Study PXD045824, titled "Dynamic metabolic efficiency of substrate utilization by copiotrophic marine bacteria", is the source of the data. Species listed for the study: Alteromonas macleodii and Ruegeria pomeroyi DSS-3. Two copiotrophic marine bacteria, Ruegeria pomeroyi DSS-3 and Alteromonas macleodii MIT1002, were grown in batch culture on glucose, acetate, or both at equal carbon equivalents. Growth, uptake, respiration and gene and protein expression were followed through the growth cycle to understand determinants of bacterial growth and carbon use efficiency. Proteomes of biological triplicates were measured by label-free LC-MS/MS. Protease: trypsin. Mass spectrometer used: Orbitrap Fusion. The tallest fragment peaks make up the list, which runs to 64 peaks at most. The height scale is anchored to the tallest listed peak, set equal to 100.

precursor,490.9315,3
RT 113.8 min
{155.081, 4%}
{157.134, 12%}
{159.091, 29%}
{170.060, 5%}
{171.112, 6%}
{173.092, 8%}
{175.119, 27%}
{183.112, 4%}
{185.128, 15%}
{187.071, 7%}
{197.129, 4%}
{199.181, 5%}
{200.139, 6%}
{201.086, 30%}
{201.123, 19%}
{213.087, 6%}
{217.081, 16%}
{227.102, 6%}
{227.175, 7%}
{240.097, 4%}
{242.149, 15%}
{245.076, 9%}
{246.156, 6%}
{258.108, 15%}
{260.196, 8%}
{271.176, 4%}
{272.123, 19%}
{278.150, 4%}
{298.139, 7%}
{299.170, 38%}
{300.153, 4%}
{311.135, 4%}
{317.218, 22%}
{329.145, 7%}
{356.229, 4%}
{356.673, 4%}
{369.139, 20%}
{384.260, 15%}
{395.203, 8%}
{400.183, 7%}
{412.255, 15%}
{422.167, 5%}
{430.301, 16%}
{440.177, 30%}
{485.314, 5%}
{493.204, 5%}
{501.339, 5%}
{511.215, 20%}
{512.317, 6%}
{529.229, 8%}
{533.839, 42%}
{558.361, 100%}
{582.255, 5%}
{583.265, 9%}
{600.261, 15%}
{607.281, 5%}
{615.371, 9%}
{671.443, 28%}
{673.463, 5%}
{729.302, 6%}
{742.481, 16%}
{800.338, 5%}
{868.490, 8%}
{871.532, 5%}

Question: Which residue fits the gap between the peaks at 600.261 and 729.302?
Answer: The step is 129.041; glutamate (E) has residue mass 129.043 and matches it.

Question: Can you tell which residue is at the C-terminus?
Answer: Lysine (K).

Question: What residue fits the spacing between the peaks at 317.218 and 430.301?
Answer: The gap equals 113.083 and corresponds to leucine or isoleucine (L/I), which has a residue mass of 113.084.

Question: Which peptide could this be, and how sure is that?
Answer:
#1 EGAEAAAEALGALGIK, probability 99%

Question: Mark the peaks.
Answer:
* 157.134 = AL-CO internal
* 171.112 = LG internal
* 173.092 = AE-CO internal
* 185.128 = AL internal
* 187.071 = b2
* 201.086 = AE internal
* 240.097 = b3-H2O
* 242.149 = ALG internal
* 258.108 = b3
* 260.196 = y2
* 272.123 = AEA internal
* 299.170 = GALG internal
* 317.218 = y3
* 329.145 = GAEA internal
* 369.139 = b4-H2O
* 430.301 = y4
* 440.177 = b5-H2O
* 501.339 = y5
* 511.215 = b6-H2O
* 529.229 = b6
* 558.361 = y6
* 582.255 = b7-H2O
* 600.261 = b7
* 671.443 = y7
* 729.302 = b8
* 742.481 = y8
* 800.338 = b9

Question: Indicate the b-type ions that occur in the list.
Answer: b2, b3, b6, b7, b8 and b9.

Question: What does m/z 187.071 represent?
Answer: Identity of m/z 187.071: b2 - the first 2 residues (EG), charge 1+.